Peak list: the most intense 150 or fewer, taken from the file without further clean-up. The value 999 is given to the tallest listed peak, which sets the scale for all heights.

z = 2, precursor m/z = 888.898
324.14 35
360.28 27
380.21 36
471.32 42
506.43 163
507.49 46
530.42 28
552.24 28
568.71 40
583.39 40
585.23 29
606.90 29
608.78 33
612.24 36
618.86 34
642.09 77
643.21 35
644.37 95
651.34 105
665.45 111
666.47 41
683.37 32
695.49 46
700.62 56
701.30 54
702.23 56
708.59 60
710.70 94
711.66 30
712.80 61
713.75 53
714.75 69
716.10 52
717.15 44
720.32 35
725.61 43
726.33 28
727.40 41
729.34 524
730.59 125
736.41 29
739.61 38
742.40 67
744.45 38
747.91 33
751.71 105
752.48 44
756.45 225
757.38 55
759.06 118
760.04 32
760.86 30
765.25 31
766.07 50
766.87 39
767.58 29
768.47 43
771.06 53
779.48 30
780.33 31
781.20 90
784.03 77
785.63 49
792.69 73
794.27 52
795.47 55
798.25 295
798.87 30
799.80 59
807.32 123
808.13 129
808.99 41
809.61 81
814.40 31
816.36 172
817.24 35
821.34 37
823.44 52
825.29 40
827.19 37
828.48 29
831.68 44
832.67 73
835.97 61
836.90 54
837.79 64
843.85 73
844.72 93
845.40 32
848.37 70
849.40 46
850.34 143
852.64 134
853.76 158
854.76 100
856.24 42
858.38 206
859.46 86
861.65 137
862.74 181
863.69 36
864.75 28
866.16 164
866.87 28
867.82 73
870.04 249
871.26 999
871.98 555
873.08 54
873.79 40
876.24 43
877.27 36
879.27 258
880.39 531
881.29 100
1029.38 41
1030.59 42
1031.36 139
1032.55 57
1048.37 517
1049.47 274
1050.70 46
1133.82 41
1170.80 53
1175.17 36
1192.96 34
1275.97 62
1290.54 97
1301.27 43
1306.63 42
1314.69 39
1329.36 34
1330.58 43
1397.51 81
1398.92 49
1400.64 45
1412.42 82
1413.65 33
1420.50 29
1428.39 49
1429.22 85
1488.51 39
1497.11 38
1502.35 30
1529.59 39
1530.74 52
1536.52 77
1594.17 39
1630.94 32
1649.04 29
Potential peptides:
1. NQDLNYYDSGHVTTK, carrying a sodium ion in place of a proton (+21.982 Da) at an undetermined site: 0.90
Protein: Glycoside hydrolase family 16 protein (M408DRAFT_75317, A0A0C2WEJ9)
Neutral mass: 1775.781 Da
Assigned peaks:
- 471.32: b4
- 506.43: y9-18^2+
- 665.45: b11^2+
- 710.70: y12^2+
- 720.32: a6
- 729.34: y7
- 848.37: y8-18
- 866.16: y8
- 1029.38: y9
- 1031.36: b8-17
- 1032.55: b8-17 13C
- 1048.37: b8
- 1049.47: b8 13C
- 1306.63: y11
- 1329.36: b11
- 1529.59: b13

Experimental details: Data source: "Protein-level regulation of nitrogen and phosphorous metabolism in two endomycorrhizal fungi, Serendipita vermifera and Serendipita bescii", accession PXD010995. Sample source (organism): Serendipita vermifera MAFF 305830. The sample: method: 2D LC-MS/MS, LTQ Orbitrap. The protein sample was treated with trypsin for digestion. The fragment scans are low resolution (about ±0.5 m/z).